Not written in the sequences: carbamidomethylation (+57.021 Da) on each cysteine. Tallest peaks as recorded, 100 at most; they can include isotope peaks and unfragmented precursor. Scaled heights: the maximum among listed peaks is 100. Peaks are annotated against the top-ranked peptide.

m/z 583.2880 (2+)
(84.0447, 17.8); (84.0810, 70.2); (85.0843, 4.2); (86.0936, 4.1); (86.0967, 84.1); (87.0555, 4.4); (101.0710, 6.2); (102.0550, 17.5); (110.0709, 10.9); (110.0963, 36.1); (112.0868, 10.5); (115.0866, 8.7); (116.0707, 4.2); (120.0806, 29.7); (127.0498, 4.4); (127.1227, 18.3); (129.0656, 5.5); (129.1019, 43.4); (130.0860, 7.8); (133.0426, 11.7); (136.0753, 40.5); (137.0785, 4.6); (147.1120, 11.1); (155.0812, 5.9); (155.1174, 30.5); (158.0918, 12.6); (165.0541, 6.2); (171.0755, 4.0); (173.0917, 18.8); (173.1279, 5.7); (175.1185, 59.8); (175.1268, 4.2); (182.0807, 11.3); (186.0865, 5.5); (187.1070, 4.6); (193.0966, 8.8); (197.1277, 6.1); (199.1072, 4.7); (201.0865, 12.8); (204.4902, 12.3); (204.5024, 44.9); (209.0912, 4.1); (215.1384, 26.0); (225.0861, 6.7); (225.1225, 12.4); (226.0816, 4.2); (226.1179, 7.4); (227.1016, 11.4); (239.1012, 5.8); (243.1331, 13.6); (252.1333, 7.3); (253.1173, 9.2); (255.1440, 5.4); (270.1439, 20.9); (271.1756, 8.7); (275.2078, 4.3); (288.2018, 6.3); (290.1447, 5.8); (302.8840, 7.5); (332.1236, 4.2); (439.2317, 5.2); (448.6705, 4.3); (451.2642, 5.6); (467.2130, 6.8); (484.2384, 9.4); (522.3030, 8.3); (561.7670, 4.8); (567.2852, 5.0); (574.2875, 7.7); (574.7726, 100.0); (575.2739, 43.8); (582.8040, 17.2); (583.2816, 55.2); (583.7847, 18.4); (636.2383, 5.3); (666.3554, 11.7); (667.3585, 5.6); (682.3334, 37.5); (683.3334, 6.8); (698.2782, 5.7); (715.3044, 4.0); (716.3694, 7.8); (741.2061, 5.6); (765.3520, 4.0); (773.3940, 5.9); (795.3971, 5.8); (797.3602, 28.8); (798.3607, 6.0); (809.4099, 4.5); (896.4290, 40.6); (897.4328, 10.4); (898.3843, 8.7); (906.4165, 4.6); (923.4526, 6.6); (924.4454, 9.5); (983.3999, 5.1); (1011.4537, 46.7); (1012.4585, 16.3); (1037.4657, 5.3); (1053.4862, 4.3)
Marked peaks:
84.0810,K-NH3 immonium
85.0843,K-NH3 immonium M+1
86.0967,L/I immonium
112.0868,R-NH3 immonium
127.1227,a1
133.0426,C(cam) immonium
136.0753,Y immonium
137.0785,Y immonium M+1
155.1174,b1
158.0918,y1-NH3
175.1185,y1
252.1333,b2-H2O
253.1173,b2-NH3
270.1439,b2
271.1756,y2-NH3
288.2018,y2
451.2642,y3
467.2130,b4-NH3
484.2384,b4
522.3030,y4
574.7726,precursor-NH3++
575.2739,precursor-NH3++ M+1
583.2816,precursor++
583.7847,precursor++ M+1
682.3334,y5
683.3334,y5 M+1
698.2782,b6-NH3
715.3044,b6
797.3602,y6
798.3607,y6 M+1
896.4290,y7
897.4328,y7 M+1
1011.4537,y8
1012.4585,y8 M+1
Suggested sequence: (+26)-KDVDCAYLR, strong
Monoisotopic mass: 1164.5597 Da; Share of listed intensity explained: 57%; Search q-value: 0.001; Neutral mass: 1164.561 Da; Stretches of unproven order: none

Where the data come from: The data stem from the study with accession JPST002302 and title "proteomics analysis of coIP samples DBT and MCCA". Organism(s): Mus musculus. Recorded for this sample: treatment: anti-MCCA antibody pull-down. The proteins were cleaved with trypsin. Measured on Q Exactive (HCD).